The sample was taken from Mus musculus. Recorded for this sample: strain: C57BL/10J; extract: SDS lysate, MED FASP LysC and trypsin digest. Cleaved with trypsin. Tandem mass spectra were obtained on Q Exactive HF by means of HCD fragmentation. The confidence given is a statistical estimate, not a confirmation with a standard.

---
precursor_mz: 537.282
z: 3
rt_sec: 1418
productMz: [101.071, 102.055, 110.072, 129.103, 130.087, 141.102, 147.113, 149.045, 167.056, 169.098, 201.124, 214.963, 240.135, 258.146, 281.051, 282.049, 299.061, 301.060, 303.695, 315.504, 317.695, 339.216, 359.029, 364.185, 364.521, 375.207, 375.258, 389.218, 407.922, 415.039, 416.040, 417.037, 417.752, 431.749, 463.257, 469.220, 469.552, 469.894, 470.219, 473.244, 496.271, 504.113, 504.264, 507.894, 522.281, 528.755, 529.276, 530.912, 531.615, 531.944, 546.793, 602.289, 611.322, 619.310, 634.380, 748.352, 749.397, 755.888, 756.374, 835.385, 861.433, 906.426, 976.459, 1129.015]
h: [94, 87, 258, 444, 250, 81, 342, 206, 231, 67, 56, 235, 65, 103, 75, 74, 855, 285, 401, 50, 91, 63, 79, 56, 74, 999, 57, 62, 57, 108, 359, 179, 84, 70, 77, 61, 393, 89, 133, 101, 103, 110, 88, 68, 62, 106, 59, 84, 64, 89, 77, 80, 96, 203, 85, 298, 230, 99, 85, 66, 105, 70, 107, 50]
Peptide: VQRLHDIETENQK
ID confidence: 0.99
Modifications: none; Chemical formula: C67H112N22O24; Backbone bonds with an ion: 8 of 12; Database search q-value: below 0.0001; From protein: Homeobox protein cut-like 1 (Cux1, P53564); Location: 105-117; Observed mass: 1608.824 Da; Residues the ladder does not order: Q2-H5, N11-Q12
Fragment matches: 101.071 is Q immonium; 102.055 is E immonium; 110.072 is H immonium; 129.103 is y1-H2O; 130.087 is y1-NH3; 147.113 is y1; 258.146 is y2-NH3; 317.695 is b5 2+; 375.207 is b6 2+; 389.218 is y3; 431.749 is b7 2+; 496.271 is b8 2+; 504.264 is y12 3+; 522.281 is RLHD internal; 531.615 is parent-NH3 3+; 531.944 is parent-NH3 3+ 13C; 546.793 is b9 2+; 602.289 is y5-NH3; 611.322 is b10 2+; 619.310 is y5; 634.380 is b5; 748.352 is y6; 749.397 is b6; 755.888 is y12 2+; 861.433 is y7; 976.459 is y8